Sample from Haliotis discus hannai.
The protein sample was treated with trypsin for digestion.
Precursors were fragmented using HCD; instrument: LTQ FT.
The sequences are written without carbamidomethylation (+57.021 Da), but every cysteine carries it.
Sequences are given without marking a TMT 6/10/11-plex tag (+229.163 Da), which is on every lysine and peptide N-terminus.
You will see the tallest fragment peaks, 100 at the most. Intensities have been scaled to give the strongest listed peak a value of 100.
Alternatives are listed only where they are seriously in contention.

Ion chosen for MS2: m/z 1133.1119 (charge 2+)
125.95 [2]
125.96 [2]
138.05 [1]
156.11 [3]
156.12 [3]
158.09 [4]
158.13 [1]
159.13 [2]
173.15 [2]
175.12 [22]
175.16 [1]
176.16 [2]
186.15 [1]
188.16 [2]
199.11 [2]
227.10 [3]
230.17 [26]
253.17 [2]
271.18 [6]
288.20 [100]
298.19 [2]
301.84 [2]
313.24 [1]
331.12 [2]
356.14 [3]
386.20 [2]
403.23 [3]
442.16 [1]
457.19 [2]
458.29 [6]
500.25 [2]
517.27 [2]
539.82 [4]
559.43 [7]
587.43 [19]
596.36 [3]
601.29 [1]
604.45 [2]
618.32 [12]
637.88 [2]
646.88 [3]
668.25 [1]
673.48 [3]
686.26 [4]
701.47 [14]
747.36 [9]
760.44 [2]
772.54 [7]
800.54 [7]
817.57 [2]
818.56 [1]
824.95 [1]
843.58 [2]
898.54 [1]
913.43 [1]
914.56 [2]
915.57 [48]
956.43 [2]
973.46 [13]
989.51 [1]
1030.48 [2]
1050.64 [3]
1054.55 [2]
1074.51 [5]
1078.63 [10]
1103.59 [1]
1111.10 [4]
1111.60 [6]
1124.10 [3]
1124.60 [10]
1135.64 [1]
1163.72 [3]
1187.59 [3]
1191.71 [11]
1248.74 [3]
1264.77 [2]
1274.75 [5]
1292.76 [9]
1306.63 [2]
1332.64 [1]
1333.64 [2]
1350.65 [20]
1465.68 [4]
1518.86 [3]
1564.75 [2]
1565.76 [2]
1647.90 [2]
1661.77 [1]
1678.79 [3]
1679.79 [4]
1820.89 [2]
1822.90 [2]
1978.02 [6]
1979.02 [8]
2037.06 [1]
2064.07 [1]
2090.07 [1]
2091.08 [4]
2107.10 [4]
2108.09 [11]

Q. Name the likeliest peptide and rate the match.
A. KNVDYLTPEETNDLR
Reliability: 99%
Other contenders: n/a

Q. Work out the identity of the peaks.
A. 288.20 y2 | 915.57 b4 | 230.17 whole tag | 175.12 y1 | 1350.65 y11 | 587.43 b1 | 701.47 b2 | 973.46 y8 | 618.32 y5 | 1191.71 b6 | 1124.60 prec-NH3^2+ | 1078.63 b5 | 1292.76 b7 | 747.36 y6 | 1979.02 b13 isotope | 559.43 a1 | 772.54 a3 | 800.54 b3 | 271.18 y2-NH3 | 1978.02 b13 | 1074.51 y9 | 1274.75 b7-H2O | 1679.79 y14 isotope | 686.26 int PEETND | 1465.68 y12 | 158.09 y1-NH3 | 1163.72 a6 | 1678.79 y14 | 1187.59 y10 | 646.88 b7^2+ | 403.23 y3 | 1124.10 prec-H2O^2+ | 356.14 int PEE | 1518.86 b9 | 1050.64 a5 | 227.10 int PE | 673.48 a2 | 500.25 y4-NH3 | 331.12 int TND | 457.19 int TPEE | 1647.90 b10 | 637.88 b7-H2O^2+ | 1264.77 a7 | 517.27 y4 | 1565.76 y13 isotope | 956.43 y8-NH3 | 1564.75 y13 | 199.11 int TP | 1333.64 y11-H2O isotope | 386.20 y3-NH3 | 601.29 y5-NH3 | 989.51 b13^2+ | 1332.64 y11-H2O | 898.54 b4-NH3 | 1661.77 y14-NH3

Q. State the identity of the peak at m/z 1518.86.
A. You are looking at b9 at m/z 1518.86, which corresponds to the first 9 residues (KNVDYLTPE), charge 1+.